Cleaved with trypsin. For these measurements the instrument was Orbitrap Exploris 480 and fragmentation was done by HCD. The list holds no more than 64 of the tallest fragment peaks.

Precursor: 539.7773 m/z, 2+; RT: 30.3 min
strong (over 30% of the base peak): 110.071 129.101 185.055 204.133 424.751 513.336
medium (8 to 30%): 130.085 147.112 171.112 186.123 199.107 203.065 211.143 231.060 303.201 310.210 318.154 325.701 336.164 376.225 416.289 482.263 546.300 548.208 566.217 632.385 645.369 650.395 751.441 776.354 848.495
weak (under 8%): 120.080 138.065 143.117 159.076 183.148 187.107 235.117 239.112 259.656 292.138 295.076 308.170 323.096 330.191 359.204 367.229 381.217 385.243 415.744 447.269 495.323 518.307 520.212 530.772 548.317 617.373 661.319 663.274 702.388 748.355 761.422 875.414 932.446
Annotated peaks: immonium H at 110.07, y1-18 at 129.10, y1-17 at 130.09, y1 at 147.11, int(PT-28) at 171.11, int(PL-28) at 183.15, y2-18 at 186.12, y2-17 at 187.11, int(PT) at 199.11, a2 at 203.07, y2 at 204.13, int(PL) at 211.14, b2 at 231.06, int(HP) at 235.12, int(TH) at 239.11, y3 at 303.20, int(PLV) at 310.21, int(PTH-18) at 318.15, y6^2 at 325.70, int(PTH) at 336.16, int(PLVG) at 367.23, y7^2 at 376.23, y8-18^2 at 415.74, y4 at 416.29, y8^2 at 424.75, int(HPLV) at 447.27, y9^2 at 482.26, y5 at 513.34, precursor-18^2 at 530.77, int(PTHPL) at 546.30, b5-18 at 548.21, b5 at 566.22, int(PTHPLV) at 645.37, y6 at 650.40, b6 at 663.27, a7 at 748.36, y7 at 751.44, b7 at 776.35, y8 at 848.50, b8 at 875.41, b9 at 932.45
Candidate peptides: {"DDPTHPLVGK": "almost certain"}
Mods: none; Mass error: -5.0 ppm; Matched intensity: 83%; Bonds covered: 9 of 9; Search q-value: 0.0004; Neutral mass: 1077.540 Da; Cleavage: one end was not made by the enzyme; Order not fixed by the main ion series: none